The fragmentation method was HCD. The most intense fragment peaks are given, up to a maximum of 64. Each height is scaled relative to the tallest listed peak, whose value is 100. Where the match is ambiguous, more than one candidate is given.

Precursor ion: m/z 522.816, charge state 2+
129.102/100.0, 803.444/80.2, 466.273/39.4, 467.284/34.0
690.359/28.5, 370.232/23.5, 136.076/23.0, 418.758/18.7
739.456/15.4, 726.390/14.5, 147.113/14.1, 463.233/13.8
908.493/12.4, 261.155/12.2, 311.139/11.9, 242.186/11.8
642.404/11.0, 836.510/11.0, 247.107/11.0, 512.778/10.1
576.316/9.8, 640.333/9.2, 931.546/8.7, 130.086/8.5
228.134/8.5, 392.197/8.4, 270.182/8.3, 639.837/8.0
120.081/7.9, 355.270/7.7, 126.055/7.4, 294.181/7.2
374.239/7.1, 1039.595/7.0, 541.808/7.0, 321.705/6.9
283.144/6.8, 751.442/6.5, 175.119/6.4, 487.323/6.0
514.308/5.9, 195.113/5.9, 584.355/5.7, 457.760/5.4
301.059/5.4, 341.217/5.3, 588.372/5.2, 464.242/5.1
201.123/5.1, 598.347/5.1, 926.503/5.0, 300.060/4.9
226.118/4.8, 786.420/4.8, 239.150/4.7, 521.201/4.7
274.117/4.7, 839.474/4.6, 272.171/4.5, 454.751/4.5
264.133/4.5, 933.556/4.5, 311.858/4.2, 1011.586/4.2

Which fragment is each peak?
y_1 +K at 147.11 | y_3 +NM at 392.20 | y_4 +A at 463.23 | y_5 +I at 576.32 | y_6 +N at 690.36 | y_7 +L at 803.44 | y_8 +K at 931.55 | y_8^2+ at 466.27 | b_2 +IK at 242.19 | b_3 +L at 355.27 | y_1-H2O at 129.10 | y_1-NH3 at 130.09 | y_7-NH3 at 786.42 | y_8-NH3^2+ at 457.76 | int(LNI) at 341.22

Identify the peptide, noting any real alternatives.
IKLNIANMK (prob. 98%)

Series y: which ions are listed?
y1, y3, y4, y5, y6, y7 and y8.

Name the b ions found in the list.
b2 and b3.

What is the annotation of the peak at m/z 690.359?
m/z 690.359 is assigned as y_6, that is, the last 6 residues (NIANMK), charge 1+.